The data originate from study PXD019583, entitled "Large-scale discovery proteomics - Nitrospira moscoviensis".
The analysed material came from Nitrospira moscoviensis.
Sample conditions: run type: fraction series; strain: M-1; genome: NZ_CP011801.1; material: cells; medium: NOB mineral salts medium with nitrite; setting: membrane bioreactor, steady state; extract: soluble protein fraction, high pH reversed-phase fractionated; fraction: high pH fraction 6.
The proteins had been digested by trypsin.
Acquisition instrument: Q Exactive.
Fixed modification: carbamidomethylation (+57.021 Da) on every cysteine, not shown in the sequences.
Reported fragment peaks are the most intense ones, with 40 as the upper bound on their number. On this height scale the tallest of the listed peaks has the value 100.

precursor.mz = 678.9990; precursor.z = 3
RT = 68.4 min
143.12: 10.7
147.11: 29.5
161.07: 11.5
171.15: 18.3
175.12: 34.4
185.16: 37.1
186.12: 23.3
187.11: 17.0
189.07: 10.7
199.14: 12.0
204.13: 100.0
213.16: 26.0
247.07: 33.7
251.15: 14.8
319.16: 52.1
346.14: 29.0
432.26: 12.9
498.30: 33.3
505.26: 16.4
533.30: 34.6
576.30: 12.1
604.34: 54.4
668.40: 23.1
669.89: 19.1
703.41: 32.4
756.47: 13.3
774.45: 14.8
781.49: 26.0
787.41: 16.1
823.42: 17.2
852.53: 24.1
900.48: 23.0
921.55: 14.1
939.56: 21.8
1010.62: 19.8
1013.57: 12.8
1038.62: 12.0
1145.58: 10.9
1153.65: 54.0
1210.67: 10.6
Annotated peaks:
y6: 604.34
y5: 533.30
y1: 175.12
y7: 703.41
y8: 774.45
y4: 432.26
a2: 161.07
b2: 189.07
Sequences that fit:
1. GMIDSYHVDAATAVATSAVR 90%
Modifications: none
Calculated mass: 2033.9840 Da
Precursor error: -4.4 ppm
Bonds covered: 7 of 19
Source protein: Exopolyphosphatase (gppA, A0A0K2GAY6)
Species: Nitrospira moscoviensis
Neutral mass: 2033.975 Da
Stretches of unproven order: G1-M2, I3-T12, S17-V19
Probably mixed in: LRLDGLIASVDGK, charge 2, m/z 678.89; its peaks: y1 147.11, y2 204.13, y3 319.16, b4 498.30, y5 505.26, y6 576.30, b6 668.40, b7 781.49, b8 852.53, b9 939.56, b10 1038.62, b11 1153.65, b12 1210.67